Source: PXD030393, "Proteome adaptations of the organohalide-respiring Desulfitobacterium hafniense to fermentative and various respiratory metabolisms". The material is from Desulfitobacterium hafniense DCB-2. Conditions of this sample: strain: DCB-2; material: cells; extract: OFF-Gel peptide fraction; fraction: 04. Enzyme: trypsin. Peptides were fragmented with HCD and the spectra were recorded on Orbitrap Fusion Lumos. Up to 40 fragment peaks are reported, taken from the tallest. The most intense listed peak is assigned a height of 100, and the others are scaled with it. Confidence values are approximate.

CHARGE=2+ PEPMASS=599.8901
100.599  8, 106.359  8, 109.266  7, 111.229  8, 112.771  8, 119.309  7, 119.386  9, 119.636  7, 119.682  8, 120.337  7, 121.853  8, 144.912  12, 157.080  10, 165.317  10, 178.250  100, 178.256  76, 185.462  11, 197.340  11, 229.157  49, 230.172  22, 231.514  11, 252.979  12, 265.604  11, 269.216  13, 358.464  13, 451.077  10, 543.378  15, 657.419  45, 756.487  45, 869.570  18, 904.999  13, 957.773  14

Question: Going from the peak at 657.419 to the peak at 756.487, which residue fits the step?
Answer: The spacing of 99.068 matches valine (V), whose residue mass is 99.068.

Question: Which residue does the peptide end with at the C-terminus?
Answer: L/I = leucine or isoleucine.

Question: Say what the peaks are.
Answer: 229.157 (y2 +PL); 543.378 (b3 +[+229.1629]-IIS); 657.419 (b5 +GG); 756.487 (b6 +V); 869.570 (b7 +I); 230.172 (intact tag)

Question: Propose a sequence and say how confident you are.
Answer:
* [+229.1629]-IISGGVITPL, 99%

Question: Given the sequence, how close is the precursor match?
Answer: The theoretical m/z is 599.8841, which gives an error of +10.1 ppm.

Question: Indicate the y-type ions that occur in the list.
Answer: y2.

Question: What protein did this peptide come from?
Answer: FAD-dependent pyridine nucleotide-disulphide oxidoreductase (Dhaf_0883, B8FX60), residues 328 to 337.